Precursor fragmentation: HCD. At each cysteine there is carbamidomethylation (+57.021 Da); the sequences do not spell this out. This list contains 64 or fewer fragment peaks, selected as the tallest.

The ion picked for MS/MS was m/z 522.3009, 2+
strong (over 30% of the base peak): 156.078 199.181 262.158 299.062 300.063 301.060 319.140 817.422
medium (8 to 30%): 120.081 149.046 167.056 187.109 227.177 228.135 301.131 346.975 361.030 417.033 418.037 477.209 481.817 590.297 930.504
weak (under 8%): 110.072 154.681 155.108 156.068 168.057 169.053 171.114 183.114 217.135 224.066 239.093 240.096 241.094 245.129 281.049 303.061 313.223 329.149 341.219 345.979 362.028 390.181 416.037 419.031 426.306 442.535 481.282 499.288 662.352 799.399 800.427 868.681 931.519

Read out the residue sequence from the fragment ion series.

The precursor has m/z 522.3009 and charge 2+, which gives a neutral mass of 1042.587 Da.

Take water plus a proton (19.018) as the start and read the y series from the C-terminus:
y1 156.078: +137.060 = H
y2 319.140: +163.062 = Y
y3 390.181: +71.041 = A
y4 477.209: +87.028 = S
y5 590.297: +113.088 = L/I
y? 817.422: +227.125 = a gap that could be A + R, or L/I + N, or Q + V
y? 930.504: +113.082 = L/I
Mass difference, last y ion to MH+: 113.09 = L/I

b ions in order from the N-terminus, measured from a proton (1.007):
b2 227.177: +226.170 = possibly L/I + L/I
b? 341.219: +114.042 = possibly N, or G + G

Between the cleavages of b 341.219 and y 590.297, by the precursor mass: 113.09 = L/I

Partial sequence: LL[114.042 Da]LLSAYH. I and L are not distinguished.

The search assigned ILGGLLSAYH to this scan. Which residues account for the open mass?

- GG: calculated 114.043, observed 114.042
The peptide's calculated mass is 1042.581 Da.

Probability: 0.99
Annotated peaks:
156.078  y1
319.140  y2
390.181  y3
477.209  y4
590.297  y5
817.422  y8
930.504  y9
227.177  b2
341.219  b4
301.131  y2-18
799.399  y8-18
199.181  a2
313.223  a4
171.114  internal LG
228.135  internal LGG
110.072  immonium H